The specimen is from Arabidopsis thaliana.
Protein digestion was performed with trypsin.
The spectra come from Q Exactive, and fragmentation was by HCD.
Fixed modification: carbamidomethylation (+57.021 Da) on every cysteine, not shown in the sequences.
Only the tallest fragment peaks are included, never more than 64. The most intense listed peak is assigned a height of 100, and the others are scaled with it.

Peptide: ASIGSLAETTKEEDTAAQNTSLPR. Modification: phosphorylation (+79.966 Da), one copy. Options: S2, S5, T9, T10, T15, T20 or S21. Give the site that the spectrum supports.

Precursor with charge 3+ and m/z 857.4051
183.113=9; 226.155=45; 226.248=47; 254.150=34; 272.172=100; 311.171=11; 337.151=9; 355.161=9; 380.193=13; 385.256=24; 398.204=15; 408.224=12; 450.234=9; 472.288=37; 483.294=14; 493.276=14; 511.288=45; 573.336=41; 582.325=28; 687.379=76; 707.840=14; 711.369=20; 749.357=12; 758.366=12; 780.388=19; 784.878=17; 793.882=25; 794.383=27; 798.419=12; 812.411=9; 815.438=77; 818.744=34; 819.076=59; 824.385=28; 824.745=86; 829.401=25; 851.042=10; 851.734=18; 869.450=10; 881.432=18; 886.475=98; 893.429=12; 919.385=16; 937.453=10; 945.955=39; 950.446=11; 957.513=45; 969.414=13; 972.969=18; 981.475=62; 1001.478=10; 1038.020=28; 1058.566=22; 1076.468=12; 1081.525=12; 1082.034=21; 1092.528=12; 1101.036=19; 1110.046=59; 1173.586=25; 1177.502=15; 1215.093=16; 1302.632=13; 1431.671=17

The modification must be on S2, not on S5, to fit y20++ at 1081.525 and y21++ at 1110.046. The site that agrees with y17++ at 945.955, y18++ at 981.475 and y21++ at 1110.046 is S2 and not T9. Ion evidence (y17++ at 945.955, y18++ at 981.475 and y21++ at 1110.046) fits S2, not T10. The location is S2: AS(ph)IGSLAETTKEEDTAAQNTSLPR.

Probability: 0.90
Lower-ranked matches: ASIGS(ph)LAETTKEEDTAAQNTSLPR, 0.10
Fragment assignments (first sequence): 272.172 (y2), 886.475 (y8), 824.745 (precursor-H3PO4+++), 815.438 (y7), 687.379 (y6), 981.475 (y18++), 1110.046 (y21++), 511.288 (b6-H3PO4), 957.513 (y9), 573.336 (y5), 945.955 (y17++), 472.288 (y4), 254.150 (b3-H3PO4), 1038.020 (y19++), 582.325 (b7-H3PO4), 794.383 (b16-H3PO4++ isotope), 1173.586 (y11), 829.401 (b17-H3PO4++), 793.882 (b16-H3PO4++), 385.256 (y3), 1058.566 (y10), 1082.034 (y20++ isotope), 711.369 (b8-H3PO4), 1101.036 (b22-H3PO4++), 780.388 (y14++), 972.969 (y18-NH3++), 881.432 (y16++), 851.734 (precursor-NH3+++), 1431.671 (y13), 398.204 (b5-H3PO4), 707.840 (b14-H3PO4++), 1302.632 (y12), 758.366 (b15-H3PO4++), 893.429 (b18-H3PO4++), 408.224 (y7++), 1081.525 (y20++), 950.446 (b19-H3PO4++), 311.171 (b4-H3PO4), 869.450 (y8-NH3), 812.411 (b9-H3PO4)